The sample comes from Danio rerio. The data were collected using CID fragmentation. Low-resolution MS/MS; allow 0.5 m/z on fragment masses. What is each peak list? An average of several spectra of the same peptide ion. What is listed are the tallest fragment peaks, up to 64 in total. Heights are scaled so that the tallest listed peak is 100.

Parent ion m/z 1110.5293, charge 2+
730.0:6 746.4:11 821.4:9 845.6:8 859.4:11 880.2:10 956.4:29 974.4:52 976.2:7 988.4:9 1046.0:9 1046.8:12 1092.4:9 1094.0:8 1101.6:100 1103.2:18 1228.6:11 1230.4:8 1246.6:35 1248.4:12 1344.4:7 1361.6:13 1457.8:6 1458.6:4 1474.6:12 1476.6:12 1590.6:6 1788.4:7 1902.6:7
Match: ETTERLEDEEEINAELTAK
Confidence in the match: almost certain
Theoretical neutral mass: 2219.0441 Da
Matched peaks:
730.0 6 ?
746.4 11 y7
821.4 9 b14-18^2
845.6 8 ?
859.4 11 b7 or y8
880.2 10 y15^2
956.4 29 b8-18
974.4 52 b8
976.2 7 ?
988.4 9 y9
1046.0 9 y18^2
1046.8 12 ?
1092.4 9 ?
1094.0 8 ?
1101.6 100 prec-18^2
1103.2 18 ?
1228.6 11 y11-18
1230.4 8 ?
1246.6 35 y11
1248.4 12 ?
1344.4 7 b11-17
1361.6 13 y12
1457.8 6 ?
1458.6 4 ?
1474.6 12 b12
1476.6 12 ?
1590.6 6 ?
1788.4 7 ?
1902.6 7 ?